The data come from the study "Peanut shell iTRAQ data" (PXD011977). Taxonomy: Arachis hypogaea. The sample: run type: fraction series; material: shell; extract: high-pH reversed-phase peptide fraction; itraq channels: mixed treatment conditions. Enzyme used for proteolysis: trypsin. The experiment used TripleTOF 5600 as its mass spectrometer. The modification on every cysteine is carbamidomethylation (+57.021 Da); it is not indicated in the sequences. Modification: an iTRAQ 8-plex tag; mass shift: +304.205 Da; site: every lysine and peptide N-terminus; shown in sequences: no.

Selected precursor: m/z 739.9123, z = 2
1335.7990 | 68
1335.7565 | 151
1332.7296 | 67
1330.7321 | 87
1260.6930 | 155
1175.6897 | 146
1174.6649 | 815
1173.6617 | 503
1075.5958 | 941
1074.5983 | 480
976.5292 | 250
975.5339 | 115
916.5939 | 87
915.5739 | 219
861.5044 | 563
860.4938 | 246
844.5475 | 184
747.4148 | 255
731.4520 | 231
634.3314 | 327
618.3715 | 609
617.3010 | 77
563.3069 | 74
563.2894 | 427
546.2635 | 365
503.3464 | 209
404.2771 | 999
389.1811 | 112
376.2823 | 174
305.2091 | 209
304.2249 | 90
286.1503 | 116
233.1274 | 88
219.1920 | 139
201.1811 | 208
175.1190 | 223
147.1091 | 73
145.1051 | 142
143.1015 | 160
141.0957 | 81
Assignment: VVDLLAPYQR at M+1
Estimated confidence: 0.90
Modified residues: only the fixed ones
Elemental formula: C61[13C]7H112N17[15N]O18
Explained intensity: 71%
Cleavages seen: 8 of 9
Order taken from the database: P7-Y8
Peak annotations:
404.2771: b1
1075.5958: y9 M+1
618.3715: b3
861.5044: y7 M+1
1074.5983: y9
563.2894: y4
546.2635: y4-NH3
634.3314: y5
747.4148: y6
976.5292: y8 M+1
860.4938: y7
731.4520: b4
175.1190: y1
915.5739: b6
305.2091: cleaved tag
503.3464: b2
844.5475: b5
376.2823: a1
1175.6897: b8
286.1503: y2-NH3
975.5339: y8
389.1811: internal PYQ
617.3010: y5-NH3